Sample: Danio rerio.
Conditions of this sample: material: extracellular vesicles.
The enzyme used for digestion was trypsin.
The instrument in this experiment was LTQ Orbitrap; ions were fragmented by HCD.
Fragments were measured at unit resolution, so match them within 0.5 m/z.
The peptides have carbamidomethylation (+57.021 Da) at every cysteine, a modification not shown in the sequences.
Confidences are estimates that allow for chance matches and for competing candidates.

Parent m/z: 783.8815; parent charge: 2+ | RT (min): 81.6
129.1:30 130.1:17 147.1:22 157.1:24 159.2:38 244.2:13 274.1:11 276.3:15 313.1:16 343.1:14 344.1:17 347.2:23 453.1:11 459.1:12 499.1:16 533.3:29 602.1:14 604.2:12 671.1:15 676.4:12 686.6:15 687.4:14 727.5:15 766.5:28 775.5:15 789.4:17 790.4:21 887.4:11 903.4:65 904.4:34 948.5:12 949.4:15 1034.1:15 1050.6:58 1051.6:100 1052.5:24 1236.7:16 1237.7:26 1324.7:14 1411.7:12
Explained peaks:
903.4  y9
1050.6  y10
159.2  imm. W
904.4  y9 M+1
129.1  a2
533.3  y5
157.1  b2
347.2  y3
147.1  y1
789.4  y8
1236.7  y11
499.1  b5-H2O
313.1  b4-H2O
276.3  y2
244.2  b3
604.2  y6
Candidate peptides:
1. GVSSWFNNAASVAEK, probability 99%
Theoretical neutral mass: 1565.7474 Da | Backbone bonds with an ion: 11 of 14 | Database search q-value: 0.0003 | Residues whose order the peaks leave open: G1-V2, N8-A9, S11-V12